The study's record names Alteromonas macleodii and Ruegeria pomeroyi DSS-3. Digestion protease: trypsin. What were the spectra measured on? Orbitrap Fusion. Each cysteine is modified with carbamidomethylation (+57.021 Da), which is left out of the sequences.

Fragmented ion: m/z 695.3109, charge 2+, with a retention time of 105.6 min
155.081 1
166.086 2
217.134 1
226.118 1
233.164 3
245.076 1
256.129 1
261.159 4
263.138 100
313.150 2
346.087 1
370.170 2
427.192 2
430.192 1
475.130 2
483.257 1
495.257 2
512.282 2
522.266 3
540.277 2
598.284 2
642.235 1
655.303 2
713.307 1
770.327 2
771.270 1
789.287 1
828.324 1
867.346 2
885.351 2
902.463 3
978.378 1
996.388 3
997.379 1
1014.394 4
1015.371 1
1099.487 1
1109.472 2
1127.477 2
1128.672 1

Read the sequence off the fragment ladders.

With a charge of 2+, the precursor at m/z 695.3109 amounts to 1388.607 Da as a neutral molecule.

b ladder, starting at 1.007 for a proton, read from the N-terminus:
b2 155.081: +154.074 = a gap that fits G + P (order open)
b3 226.118: +71.037 = A
b4 313.150: +87.032 = S
b5 370.170: +57.020 = G
b6 427.192: +57.022 = G
b7 540.277: +113.085 = L/I
b8 655.303: +115.026 = D
b9 770.327: +115.024 = D
b10 885.351: +115.024 = D
b11 1014.394: +129.043 = E
b12 1127.477: +113.083 = L/I
End of the b ladder to MH+ - H2O: 244.13 = a gap that fits F + P, or L/I + M (order open)

Partial sequence: <154.074>ASGGLDDDEL<244.13>. Any L could be I.

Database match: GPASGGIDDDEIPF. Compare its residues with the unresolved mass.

154.074 Da is GP, whose residues add up to 154.074.
244.13 Da is PF, whose residues add up to 244.121.
Whole peptide: calculated 1388.610 Da, measured 1388.607.

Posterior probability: 0.99
Peak annotations:
mz,ion
155.081,b(2)
166.086,y(1)
226.118,b(3)
245.076,int DE
256.129,int PAS
263.138,y(2)
313.150,b(4)
346.087,int DDD
370.170,b(5)
427.192,b(6)
475.130,int DDDE
483.257,int PASGGI
512.282,a(7)
522.266,b(7)-H2O
540.277,b(7)
655.303,b(8)
770.327,b(9)
867.346,b(10)-H2O
885.351,b(10)
996.388,b(11)-H2O
1014.394,b(11)
1099.487,a(12)
1109.472,b(12)-H2O
1127.477,b(12)